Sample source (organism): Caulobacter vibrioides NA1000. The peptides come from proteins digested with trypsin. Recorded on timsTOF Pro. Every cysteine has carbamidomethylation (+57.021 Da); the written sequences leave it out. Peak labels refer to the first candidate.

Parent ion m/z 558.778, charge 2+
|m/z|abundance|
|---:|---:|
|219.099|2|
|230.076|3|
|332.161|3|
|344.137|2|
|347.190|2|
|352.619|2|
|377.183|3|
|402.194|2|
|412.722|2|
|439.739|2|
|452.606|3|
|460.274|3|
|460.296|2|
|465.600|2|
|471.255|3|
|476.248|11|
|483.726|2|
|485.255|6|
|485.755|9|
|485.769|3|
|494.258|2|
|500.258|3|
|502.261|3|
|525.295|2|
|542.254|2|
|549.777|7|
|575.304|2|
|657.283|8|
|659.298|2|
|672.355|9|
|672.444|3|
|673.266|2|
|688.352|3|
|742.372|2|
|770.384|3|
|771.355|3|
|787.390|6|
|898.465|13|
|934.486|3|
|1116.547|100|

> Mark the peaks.
mz,ion
219.099,y2 +AE
347.190,y3 +K
460.274,y4 +L
575.304,y5 +D
672.355,y6 +P
542.254,b6
657.283,b7 +D
898.465,b9 +LK
485.255,b10 2+ +A
476.248,b10-H2O 2+
549.777,p-H2O 2+
1116.547,p

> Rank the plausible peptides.
GGSDKPDLKAE
Probability: 0.99
Next best: none

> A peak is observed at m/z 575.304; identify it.
The m/z 575.304 peak is y5, meaning the last 5 residues (DLKAE), charge 1+.

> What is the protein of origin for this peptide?
Peptidyl-prolyl cis-trans isomerase (CCNA_01655, A0A0H3C7Y1), residues 68 to 78.

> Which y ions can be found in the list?
y2, y3, y4, y5 and y6.